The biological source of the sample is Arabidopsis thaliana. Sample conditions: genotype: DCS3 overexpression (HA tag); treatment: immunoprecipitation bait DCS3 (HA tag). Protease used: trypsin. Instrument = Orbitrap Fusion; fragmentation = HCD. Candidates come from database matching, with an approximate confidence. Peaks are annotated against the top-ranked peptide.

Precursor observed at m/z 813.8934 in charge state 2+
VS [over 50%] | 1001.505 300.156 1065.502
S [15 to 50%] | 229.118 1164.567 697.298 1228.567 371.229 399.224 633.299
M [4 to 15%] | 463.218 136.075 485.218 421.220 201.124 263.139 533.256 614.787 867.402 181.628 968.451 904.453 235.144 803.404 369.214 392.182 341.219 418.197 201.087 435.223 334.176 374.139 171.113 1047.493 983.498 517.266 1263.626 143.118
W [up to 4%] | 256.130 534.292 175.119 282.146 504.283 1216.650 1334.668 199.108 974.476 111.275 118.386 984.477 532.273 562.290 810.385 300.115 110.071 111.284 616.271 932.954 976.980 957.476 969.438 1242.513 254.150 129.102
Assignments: y1 +R (175.119), y3 +YM[Oxidation] (485.218), y5 +PD (697.298), y6 +I (810.385), y7 +G (867.402), y8 +T (968.451), y9 +P (1065.502), y9^2 (533.256), y10 +Y (1228.567), y10^2 (614.787), b2 +VE (229.118), b3 +A (300.156), b4 +V (399.224), b5 +Y (562.290), y3-CH4SO (421.220), y5-CH4SO (633.299), y7-CH4SO (803.404), y8-CH4SO (904.453), y9-CH4SO (1001.505), y9-H2O (1047.493), y10-CH4SO (1164.567), y12-CH4SO (1334.668), b3-H2O (282.146), a2 (201.124), a4 (371.229), a5 (534.292), internal-AV-CO (143.118), internal-AV (171.113), internal-PT (199.108), internal-EA (201.087), internal-VY-CO (235.144), internal-PTG (256.130), internal-VY (263.139), internal-AVY (334.176), internal-PTGI (369.214), internal-EAVY (463.218), Imm-Y (136.075)
Peptide call: VEAVYPTGIPDYM[Oxidation]R (confident)
Chemical formula: C73H111N17O23S; Precursor mass error: -2.3 ppm; Matched intensity: 87%; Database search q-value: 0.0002; Observed mass: 1625.772 Da; Residues whose order the peaks leave open: V1-E2, P10-D11, Y12-M13